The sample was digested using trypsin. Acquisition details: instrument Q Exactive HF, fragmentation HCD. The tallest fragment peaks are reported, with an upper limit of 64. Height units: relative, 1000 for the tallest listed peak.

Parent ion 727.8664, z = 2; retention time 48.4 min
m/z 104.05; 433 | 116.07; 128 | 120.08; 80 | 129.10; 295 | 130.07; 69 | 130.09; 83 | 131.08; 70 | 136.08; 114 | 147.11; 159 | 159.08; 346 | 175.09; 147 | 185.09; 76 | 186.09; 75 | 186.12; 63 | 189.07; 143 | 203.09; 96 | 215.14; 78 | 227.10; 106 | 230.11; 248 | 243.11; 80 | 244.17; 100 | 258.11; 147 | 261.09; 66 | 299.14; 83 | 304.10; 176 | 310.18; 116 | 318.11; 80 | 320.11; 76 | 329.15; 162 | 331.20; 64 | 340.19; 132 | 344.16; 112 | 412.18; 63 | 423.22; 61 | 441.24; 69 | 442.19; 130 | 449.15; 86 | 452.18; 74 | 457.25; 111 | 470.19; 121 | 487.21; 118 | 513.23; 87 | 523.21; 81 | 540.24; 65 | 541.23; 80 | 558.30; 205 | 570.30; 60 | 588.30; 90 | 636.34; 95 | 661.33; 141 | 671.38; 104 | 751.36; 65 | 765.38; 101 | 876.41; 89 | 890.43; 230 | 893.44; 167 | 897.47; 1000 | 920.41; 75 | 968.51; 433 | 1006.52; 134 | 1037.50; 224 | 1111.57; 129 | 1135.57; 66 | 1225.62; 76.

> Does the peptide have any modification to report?
Yes, list methylation on E5.

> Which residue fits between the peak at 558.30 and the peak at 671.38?
gap=113.08; residue=leucine or isoleucine (L/I); residue mass=113.08

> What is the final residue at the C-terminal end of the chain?
That is lysine (K).

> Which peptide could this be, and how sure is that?
TGANE[Methyl]APEITFYK
ID confidence: good, 90%
Other possibilities: none in contention

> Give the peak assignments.
897.47 (y(7)+); 968.51 (y(8)+); 159.08 (b(2)+); 129.10 (y(1)-H2O+); 230.11 (b(3)+); 558.30 (y(4)+); 329.15 (int(ANE[Methyl])); 147.11 (y(1)+); 258.11 (int(NE[Methyl])); 340.19 (int(PEI)); 1111.57 (y(9)+); 470.19 (b(5)-NH3+); 487.21 (b(5)+); 310.18 (y(2)+); 136.08 (imm Y); 344.16 (b(4)+); 227.10 (int(PE)); 671.38 (y(5)+); 588.30 (int(PEITF)); 130.09 (y(1)-NH3+); 243.11 (int(GAN)); 541.23 (b(6)-NH3+); 120.08 (imm F); 215.14 (int(IT)); 1225.62 (y(10)+); 186.09 (int(AN)); 131.08 (a(2)+); 441.24 (int(PEIT)); 751.36 (int(PEITFY)); 540.24 (b(6)-H2O+)

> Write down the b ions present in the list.
b2, b3, b4 and b5.